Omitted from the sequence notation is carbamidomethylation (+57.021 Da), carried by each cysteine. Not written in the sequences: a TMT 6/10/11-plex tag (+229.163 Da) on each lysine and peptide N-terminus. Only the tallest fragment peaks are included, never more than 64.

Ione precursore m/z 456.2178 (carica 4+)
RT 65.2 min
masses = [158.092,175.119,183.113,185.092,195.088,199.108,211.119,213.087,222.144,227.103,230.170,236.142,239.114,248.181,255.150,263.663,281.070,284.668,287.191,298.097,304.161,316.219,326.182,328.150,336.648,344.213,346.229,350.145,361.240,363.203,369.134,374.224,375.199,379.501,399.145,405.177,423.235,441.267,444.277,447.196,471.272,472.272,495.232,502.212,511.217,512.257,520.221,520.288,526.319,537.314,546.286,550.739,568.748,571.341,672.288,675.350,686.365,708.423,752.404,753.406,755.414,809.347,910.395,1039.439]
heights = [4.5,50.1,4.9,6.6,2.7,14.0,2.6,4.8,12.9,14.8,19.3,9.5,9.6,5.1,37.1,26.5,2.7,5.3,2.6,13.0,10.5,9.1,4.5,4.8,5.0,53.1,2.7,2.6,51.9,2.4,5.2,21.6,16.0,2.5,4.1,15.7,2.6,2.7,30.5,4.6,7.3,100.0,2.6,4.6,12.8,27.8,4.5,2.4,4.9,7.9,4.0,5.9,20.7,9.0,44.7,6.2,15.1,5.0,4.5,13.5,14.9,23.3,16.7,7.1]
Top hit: NQVDPETHCHAER - high
Monoisotopic mass: 1820.8427 Da
Fragment ions: y1+ (175.119); y2+ (304.161); y3+ (375.199); y4+ (512.257); y5+ (672.288); y5++ (336.648); y6+ (809.347); y6++ (405.177); y7+ (910.395); y8+ (1039.439); y8++ (520.221); y9++ (568.748); y9+++ (379.501); b1+ (344.213); b2+ (472.272); b3+ (571.341); b4+ (686.365); y1-NH3+ (158.092); y4-NH3+ (495.232); y8-H2O++ (511.217); a1+ (316.219); a2+ (444.277); internal DP-CO (185.092); internal PE-CO (199.108); internal TH-CO (211.119); internal DP (213.087); internal PE (227.103); internal TH (239.114); internal HC (298.097); internal PET (328.150); internal CHA (369.134); internal THC (399.145); cleaved tag (230.170)

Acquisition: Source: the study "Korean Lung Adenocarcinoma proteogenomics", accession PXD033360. The sample was taken from Homo sapiens. Conditions of this sample: material: lung tissue; clinical group: never-smoker lung adenocarcinoma without EGFR or ALK alteration; extract: tryptic peptides, high-pH reversed-phase fraction, global proteome; fraction: 23. The proteins had been digested by trypsin. Acquired on Q Exactive with HCD.